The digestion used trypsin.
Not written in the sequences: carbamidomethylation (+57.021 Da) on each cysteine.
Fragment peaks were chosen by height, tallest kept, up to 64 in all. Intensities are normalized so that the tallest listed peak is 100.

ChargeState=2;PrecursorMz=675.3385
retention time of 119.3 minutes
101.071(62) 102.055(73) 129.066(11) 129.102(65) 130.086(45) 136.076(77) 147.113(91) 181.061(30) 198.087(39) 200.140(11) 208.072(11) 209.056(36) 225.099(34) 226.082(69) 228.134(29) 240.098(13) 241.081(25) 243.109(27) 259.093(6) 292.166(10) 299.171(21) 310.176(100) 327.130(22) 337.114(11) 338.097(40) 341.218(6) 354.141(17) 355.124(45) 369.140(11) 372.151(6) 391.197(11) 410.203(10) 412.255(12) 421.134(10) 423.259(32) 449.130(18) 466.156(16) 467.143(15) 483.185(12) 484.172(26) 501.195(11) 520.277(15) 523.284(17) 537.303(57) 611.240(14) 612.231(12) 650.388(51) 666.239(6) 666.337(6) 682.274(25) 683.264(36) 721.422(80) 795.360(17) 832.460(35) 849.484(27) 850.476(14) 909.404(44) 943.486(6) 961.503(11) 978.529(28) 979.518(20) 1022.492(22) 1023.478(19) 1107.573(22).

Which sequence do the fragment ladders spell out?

The precursor has m/z 675.3385 and charge 2+, which gives a neutral mass of 1348.662 Da.

y series, read from the C-terminus, beginning at water plus a proton (19.018):
y1 147.113: +128.095 = K
y2 310.176: +163.063 = Y
y3 423.259: +113.083 = L/I
y4 537.303: +114.044 = N
y5 650.388: +113.085 = L/I
y6 721.422: +71.034 = A
y7 849.484: +128.062 = Q
y8 978.529: +129.045 = E
y9 1107.573: +129.044 = E
From the last y ion to the intact peptide (MH+): 242.10 = a gap that fits N + Q (order open)

b ions: N-terminus first, starting mass one proton (1.007):
b2 243.109: +242.102 = a gap that fits N + Q (order open)
b3 372.151: +129.042 = E
b4 501.195: +129.044 = E

Putting the steps together: {242.102}EEQALNLYK. This is not a full sequence. I and L are not distinguished.

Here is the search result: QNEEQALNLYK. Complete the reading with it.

242.102 Da is QN, whose residues add up to 242.102.
Calculated mass 1348.662 Da; observed 1348.662 Da.

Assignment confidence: very high
What each peak is: 101.071 [a1], 102.055 [immonium E], 129.102 [y1-H2O], 130.086 [y1-NH3], 136.076 [immonium Y], 147.113 [y1], 200.140 [internal-LN-CO], 225.099 [b2-H2O], 226.082 [b2-NH3], 228.134 [internal-LN], 241.081 [internal-EE-H2O], 243.109 [b2], 259.093 [internal-EE], 292.166 [y2-H2O], 299.171 [internal-ALN], 310.176 [y2], 341.218 [internal-LNL], 354.141 [b3-H2O], 355.124 [b3-NH3], 372.151 [b3], 391.197 [internal-NLY], 412.255 [internal-ALNL], 423.259 [y3], 483.185 [b4-H2O], 484.172 [b4-NH3], 501.195 [b4], 520.277 [y4-NH3], 537.303 [y4], 611.240 [b5-H2O], 612.231 [b5-NH3], 650.388 [y5], 666.337 [p-H2O++], 682.274 [b6-H2O], 683.264 [b6-NH3], 721.422 [y6], 795.360 [b7-H2O], 832.460 [y7-NH3], 849.484 [y7], 909.404 [b8-H2O], 961.503 [y8-NH3], 978.529 [y8], 1022.492 [b9-H2O], 1023.478 [b9-NH3], 1107.573 [y9]